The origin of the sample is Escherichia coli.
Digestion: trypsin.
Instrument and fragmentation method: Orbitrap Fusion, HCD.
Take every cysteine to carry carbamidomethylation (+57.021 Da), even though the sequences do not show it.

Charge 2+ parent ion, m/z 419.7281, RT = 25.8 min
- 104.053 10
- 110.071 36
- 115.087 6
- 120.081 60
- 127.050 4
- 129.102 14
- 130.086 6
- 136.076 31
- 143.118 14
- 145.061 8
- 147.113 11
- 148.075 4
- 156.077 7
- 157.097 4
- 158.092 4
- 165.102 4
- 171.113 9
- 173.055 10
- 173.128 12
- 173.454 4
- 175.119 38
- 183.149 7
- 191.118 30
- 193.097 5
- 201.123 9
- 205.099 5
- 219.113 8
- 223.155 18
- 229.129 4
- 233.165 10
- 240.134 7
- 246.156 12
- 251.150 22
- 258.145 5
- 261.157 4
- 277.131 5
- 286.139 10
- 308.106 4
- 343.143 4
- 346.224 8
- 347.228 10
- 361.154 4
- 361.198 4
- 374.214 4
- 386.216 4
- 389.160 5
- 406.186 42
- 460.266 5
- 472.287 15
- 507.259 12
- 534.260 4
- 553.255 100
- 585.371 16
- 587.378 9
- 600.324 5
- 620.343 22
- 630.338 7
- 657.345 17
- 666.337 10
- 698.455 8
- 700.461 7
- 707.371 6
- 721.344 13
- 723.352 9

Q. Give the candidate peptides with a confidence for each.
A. AFICSIK, probable, 95%

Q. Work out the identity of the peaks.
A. 120.081 imm. F; 191.118 a2; 620.343 y5; 129.102 y1-H2O; 507.259 y4; 147.113 y1; 347.228 y3; 219.113 b2; 130.086 y1-NH3
Another precursor seems to contribute: DGLFCAR [z=2] - 173.055 b2; 175.119 y1; 246.156 y2; 286.139 b3; 406.186 y3; 553.255 y4; 666.337 y5